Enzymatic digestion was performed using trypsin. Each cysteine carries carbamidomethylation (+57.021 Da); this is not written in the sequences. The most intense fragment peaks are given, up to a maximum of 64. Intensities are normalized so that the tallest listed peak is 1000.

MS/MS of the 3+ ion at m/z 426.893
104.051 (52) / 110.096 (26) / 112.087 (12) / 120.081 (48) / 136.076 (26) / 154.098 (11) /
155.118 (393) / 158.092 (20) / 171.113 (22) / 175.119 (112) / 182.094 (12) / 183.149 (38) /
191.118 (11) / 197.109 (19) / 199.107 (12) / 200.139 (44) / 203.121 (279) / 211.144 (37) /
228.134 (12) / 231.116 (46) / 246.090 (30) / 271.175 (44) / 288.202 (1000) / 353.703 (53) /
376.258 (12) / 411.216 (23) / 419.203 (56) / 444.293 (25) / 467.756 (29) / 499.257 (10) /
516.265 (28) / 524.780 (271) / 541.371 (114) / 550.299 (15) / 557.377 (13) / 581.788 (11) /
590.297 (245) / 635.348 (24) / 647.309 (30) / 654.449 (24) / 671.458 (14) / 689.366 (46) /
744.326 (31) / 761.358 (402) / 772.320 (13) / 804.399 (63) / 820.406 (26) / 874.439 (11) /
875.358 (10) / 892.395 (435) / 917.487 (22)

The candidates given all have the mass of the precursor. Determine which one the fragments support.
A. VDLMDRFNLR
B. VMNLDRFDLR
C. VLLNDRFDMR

The answer is B, VMNLDRFDLR. Matched ions (b and y): 3 for A, 9 for B and 2 for C.

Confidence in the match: 0.99
Ion assignments:
* 175.119 = y1
* 288.202 = y2
* 550.299 = y4
* 353.703 = y5++
* 411.216 = y6++
* 467.756 = y7++
* 524.780 = y8++
* 590.297 = y9++
* 231.116 = b2
* 158.092 = y1-NH3
* 271.175 = y2-NH3
* 689.366 = y5-NH3
* 804.399 = y6-NH3
* 917.487 = y7-NH3
* 516.265 = y8-NH3++
* 581.788 = y9-NH3++
* 203.121 = a2
* 200.139 = internal-NL-CO
* 228.134 = internal-NL
* 246.090 = internal-MN
* 419.203 = internal-DRF
* 499.257 = internal-NLDR
* 104.051 = imm(M)
* 112.087 = imm(R-NH3)
* 120.081 = imm(F)